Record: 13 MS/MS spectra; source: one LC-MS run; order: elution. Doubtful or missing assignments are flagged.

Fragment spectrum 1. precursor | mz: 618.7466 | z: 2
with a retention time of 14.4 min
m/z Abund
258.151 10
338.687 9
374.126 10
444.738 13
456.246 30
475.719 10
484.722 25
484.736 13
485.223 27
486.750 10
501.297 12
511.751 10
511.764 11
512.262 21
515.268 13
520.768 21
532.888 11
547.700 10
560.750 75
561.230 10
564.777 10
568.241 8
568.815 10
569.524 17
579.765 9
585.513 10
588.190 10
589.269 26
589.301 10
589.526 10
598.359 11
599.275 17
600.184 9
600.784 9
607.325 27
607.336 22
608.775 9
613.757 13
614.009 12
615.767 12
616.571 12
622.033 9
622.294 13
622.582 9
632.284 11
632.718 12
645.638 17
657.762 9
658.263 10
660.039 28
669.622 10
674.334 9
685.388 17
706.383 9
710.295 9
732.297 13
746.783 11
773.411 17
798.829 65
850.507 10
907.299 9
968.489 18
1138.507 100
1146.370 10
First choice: unknown

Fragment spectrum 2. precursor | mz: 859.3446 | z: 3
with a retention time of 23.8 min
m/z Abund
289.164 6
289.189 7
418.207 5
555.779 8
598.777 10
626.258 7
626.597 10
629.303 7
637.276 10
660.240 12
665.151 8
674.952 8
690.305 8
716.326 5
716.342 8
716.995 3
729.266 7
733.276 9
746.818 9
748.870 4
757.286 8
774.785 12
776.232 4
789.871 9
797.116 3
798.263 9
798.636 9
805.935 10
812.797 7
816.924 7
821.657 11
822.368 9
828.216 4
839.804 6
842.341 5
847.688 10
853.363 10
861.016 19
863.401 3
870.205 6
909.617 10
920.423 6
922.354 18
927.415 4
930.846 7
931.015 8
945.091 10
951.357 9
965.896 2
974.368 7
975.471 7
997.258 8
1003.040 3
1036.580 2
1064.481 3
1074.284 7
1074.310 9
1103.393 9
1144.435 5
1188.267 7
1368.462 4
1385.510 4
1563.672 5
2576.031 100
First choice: QDHPSSM(ox)GVY(ph)GQESGGFSGPGENR
Confidence: favoured
Assigned peaks: y2 (289.164), y3 (418.207), y6 (629.303), y7 (716.326), y8 (863.401), y9 (920.423), b17^2 (930.846), b18^2 (974.368), y11 (1064.481), b22^2 (1144.435), prec (2576.031)

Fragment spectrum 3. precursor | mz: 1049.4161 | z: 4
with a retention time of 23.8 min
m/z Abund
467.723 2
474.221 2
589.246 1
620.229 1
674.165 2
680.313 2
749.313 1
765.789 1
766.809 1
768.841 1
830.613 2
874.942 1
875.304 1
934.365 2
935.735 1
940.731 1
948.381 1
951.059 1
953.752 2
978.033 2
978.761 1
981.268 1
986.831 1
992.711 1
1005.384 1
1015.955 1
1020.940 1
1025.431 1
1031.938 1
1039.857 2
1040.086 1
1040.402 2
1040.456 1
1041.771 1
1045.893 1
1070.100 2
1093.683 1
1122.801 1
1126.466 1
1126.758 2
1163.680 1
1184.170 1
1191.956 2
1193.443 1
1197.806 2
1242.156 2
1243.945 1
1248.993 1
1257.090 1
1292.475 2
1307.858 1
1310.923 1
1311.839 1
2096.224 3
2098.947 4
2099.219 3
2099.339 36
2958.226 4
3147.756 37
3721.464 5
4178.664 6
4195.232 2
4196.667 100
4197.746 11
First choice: no confident match

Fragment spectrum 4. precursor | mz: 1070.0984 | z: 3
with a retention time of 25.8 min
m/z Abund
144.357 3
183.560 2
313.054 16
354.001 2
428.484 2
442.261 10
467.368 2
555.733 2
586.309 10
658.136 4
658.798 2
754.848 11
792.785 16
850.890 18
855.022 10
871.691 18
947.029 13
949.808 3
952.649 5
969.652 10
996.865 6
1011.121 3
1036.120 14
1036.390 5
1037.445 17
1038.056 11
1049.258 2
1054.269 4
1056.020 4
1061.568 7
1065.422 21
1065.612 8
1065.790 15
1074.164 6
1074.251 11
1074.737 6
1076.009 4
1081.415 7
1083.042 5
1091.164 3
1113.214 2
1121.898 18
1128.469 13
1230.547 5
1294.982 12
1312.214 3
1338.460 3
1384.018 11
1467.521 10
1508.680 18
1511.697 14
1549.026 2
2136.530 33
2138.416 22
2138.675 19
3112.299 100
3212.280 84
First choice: KVVDY(ph)SQFQESDDADEDY(ph)GRDSGPPTK
Confidence: uncertain
Also possible: KVVDYS(ph)QFQESDDADEDY(ph)GRDSGPPTK - outside chance
The fragments leave the site open.
Assigned peaks for the first candidate: b4 (442.261), y6 (586.309), prec-H3PO4^3 (1037.445), y19^2 (1081.415), b23^2 (1384.018)

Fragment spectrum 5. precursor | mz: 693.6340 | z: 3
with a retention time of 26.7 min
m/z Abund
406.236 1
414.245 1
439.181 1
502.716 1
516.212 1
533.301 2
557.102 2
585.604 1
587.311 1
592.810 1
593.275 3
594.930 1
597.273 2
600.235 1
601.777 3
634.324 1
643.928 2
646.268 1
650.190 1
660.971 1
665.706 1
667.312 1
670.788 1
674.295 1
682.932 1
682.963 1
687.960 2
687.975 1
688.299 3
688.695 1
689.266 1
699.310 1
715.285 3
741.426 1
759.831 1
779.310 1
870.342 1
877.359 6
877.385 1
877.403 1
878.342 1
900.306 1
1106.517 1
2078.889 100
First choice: KVYENY(ph)PTY(ph)DLTERK
Confidence: uncertain
Also possible: KVYENY(ph)PT(ph)YDLTERK - outside chance; KVY(ph)ENYPTY(ph)DLTERK - outside chance; KVY(ph)ENYPT(ph)YDLTERK - outside chance
The fragments leave the site open.
Assigned peaks for the first candidate: y3-H2O (414.245), b6^2 (439.181), y7^2 (502.716), y4 (533.301), y9^2 (601.777), b5 (634.324), prec-H3PO4^3 (660.971), prec-NH3^3 (687.960), prec-NH3^3 13C (688.299), b6 (877.359), prec (2078.889)

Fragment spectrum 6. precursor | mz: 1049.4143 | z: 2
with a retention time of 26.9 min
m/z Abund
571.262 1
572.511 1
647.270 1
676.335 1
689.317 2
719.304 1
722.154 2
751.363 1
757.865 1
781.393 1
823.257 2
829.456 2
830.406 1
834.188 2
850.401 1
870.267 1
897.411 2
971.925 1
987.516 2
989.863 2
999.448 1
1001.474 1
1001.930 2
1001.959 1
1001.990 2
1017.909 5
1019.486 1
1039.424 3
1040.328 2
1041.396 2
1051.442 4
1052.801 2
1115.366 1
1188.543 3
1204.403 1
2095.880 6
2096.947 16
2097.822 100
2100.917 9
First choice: AMMSQSGHEY(ph)DPINYM(ox)K
Confidence: outside chance
Also possible: AMMSQS(ph)GHEYDPINYM(ox)K - outside chance; AMMS(ph)QSGHEYDPINYM(ox)K - outside chance
The fragments leave the site open.
Assigned peaks for the first candidate: y4 (571.262), y6 (781.393), prec (2097.822)

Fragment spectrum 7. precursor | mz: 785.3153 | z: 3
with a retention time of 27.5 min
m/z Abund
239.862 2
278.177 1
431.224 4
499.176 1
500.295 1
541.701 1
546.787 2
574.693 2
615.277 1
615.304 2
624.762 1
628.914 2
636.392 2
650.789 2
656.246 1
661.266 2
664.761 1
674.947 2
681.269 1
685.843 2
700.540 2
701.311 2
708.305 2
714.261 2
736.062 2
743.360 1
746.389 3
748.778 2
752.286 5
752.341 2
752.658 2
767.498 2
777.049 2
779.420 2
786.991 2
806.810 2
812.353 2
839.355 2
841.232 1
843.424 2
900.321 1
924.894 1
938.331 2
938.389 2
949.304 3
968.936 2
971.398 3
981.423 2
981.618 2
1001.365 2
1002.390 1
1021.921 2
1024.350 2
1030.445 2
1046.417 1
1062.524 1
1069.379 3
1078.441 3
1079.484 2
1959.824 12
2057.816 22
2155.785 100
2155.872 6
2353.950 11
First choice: VVPGQFDDADS(ph)S(ph)DSENRDLK
Confidence: uncertain
Also possible: VVPGQFDDADS(ph)SDS(ph)ENRDLK - outside chance; VVPGQFDDADSS(ph)DS(ph)ENRDLK - outside chance
The fragments leave the site open.
Assigned peaks for the first candidate: y7^2 (431.224), b7 (743.360), y12^2 (748.778), y19^3 (752.286), prec-H3PO4^3 (752.658), y7-H2O (843.424), y16^2 (1001.365), y18-H2O^2 (1069.379), y18-H3PO4 (2057.816), y18 (2155.785)

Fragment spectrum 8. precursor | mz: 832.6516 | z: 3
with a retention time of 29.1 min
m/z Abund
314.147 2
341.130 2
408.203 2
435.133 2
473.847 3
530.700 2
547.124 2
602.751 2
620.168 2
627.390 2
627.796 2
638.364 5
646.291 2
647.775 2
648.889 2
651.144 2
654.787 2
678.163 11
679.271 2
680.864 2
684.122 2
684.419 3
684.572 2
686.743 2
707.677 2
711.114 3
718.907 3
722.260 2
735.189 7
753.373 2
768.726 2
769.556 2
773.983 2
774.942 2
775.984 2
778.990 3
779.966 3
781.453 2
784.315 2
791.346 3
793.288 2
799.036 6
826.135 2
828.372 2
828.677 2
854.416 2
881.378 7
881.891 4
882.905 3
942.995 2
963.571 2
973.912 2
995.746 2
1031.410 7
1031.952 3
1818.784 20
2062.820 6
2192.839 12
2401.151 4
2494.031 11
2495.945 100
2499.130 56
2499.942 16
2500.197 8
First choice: DGMMY(ph)GPPVGTY(ph)HDPSAQEAGR
Confidence: probable
Assigned peaks: y8^2 (408.203), b4 (435.133), b5 (678.163), b6 (735.189), y14^2 (784.315), y16^2 (881.378), y18^2 (1031.410), y17 (1818.784), y19 (2192.839)

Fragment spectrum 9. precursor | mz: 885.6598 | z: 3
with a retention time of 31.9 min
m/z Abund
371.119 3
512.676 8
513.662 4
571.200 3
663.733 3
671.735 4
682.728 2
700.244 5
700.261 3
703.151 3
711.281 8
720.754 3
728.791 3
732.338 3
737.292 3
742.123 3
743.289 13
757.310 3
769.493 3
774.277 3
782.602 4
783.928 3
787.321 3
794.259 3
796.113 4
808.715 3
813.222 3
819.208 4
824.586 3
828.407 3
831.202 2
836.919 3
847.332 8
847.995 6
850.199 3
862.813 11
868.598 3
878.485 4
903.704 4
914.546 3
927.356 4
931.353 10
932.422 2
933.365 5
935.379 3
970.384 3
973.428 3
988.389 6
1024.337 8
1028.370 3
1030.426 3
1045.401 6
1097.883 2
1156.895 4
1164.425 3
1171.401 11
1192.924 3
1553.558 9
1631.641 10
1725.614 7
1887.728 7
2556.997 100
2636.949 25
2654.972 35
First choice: GFGDGYNGYGGGPGGGNFGGS(ph)PGY(ph)GGGR
Confidence: probable
Assigned peaks: y10^2 (512.676), y13^2 (671.735), y14^2 (700.244), b7 (711.281), y7 (743.289), y19^2 (862.813), b9 (931.353), b10-H2O (970.384), b10 (988.389), y10 (1024.337), b11-NH3 (1028.370), b11 (1045.401), y11 (1171.401), y16 (1553.558), b18 (1631.641), prec (2654.972)

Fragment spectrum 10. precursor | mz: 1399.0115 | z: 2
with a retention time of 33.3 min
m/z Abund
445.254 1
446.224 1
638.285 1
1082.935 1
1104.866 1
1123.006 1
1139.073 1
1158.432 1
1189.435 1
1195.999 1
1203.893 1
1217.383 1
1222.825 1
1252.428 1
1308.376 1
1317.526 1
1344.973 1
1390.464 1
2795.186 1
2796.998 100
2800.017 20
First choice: GAYGGGY(ph)GGYDDYNGYNDGYGFGSDR
Confidence: outside chance
Also possible: GAYGGGYGGY(ph)DDYNGYNDGYGFGSDR - outside chance; GAYGGGYGGYDDYNGY(ph)NDGYGFGSDR - outside chance; GAYGGGYGGYDDY(ph)NGYNDGYGFGSDR - outside chance
The fragments leave the site open.
Assigned peaks for the first candidate: y6 (638.285), prec (2796.998)

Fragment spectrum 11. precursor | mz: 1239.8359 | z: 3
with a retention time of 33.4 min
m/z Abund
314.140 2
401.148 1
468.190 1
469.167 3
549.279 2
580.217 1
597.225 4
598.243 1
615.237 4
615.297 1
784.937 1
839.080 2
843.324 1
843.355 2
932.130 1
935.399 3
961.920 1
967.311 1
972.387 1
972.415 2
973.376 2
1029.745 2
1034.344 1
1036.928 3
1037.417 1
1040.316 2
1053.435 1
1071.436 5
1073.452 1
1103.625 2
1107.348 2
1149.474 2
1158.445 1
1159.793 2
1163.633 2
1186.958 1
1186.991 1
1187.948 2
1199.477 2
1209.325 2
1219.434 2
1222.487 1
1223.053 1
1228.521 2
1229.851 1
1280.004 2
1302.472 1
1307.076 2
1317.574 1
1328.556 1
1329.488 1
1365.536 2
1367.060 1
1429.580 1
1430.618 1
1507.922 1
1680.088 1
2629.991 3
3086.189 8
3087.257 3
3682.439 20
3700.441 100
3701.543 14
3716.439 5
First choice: QGSGSSQPMEVQEGY(ph)GFGSGDDPY(ph)SSAEPHVSGVK
Confidence: uncertain
Assigned peaks: y11^2 (549.279), b7-NH3 (615.237), b9-NH3 (843.324), b10-NH3 (972.387), y20^2 (1036.928), b11-NH3 (1071.436), y21^2 (1158.445), y22^2 (1186.958), b12-NH3 (1199.477), b13-NH3 (1328.556), y26^2 (1429.580), y24 (2629.991), y28 (3086.189)

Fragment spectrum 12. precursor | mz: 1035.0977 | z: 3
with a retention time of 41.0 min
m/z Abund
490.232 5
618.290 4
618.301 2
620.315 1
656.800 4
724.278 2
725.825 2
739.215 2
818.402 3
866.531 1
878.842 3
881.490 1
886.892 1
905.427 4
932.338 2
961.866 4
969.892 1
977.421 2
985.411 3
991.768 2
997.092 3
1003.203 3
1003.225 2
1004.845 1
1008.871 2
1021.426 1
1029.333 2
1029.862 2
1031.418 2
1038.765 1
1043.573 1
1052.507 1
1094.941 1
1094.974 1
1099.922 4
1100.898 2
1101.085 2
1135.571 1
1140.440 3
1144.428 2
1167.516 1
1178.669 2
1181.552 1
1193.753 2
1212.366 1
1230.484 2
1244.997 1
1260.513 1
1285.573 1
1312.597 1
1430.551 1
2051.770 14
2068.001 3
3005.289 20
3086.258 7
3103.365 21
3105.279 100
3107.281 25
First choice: LEDS(ph)EVRSVAS(ph)NQSEMEFSSLQDMPK
Confidence: outside chance
Also possible: LEDS(ph)EVRS(ph)VASNQSEMEFSSLQDMPK - outside chance; LEDSEVRS(ph)VAS(ph)NQSEMEFSSLQDMPK - outside chance; LEDS(ph)EVRSVASNQS(ph)EMEFSSLQDMPK - outside chance
The fragments leave the site open.
Assigned peaks for the first candidate: y4 (490.232), y5 (618.290), y11^2 (656.800), b12^2 (724.278), y7 (818.402), y8 (905.427), b16^2 (961.866), y9 (1052.507), b18^2 (1099.922), y10 (1181.552), y11 (1312.597), b24^2 (1430.551), b17 (2051.770)

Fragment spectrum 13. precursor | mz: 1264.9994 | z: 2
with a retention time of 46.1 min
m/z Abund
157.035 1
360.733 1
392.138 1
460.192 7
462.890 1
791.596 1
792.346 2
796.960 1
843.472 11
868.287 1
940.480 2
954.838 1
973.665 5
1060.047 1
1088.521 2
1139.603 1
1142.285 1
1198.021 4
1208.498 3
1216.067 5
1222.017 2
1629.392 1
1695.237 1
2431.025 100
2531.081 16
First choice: no reliable match

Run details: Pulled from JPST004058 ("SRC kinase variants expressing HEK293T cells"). Species: Homo sapiens. Recorded for this sample: strain: HEK293T; material: cell lysate; extract: TiO2 phosphopeptide enrichment. Cleaved with trypsin.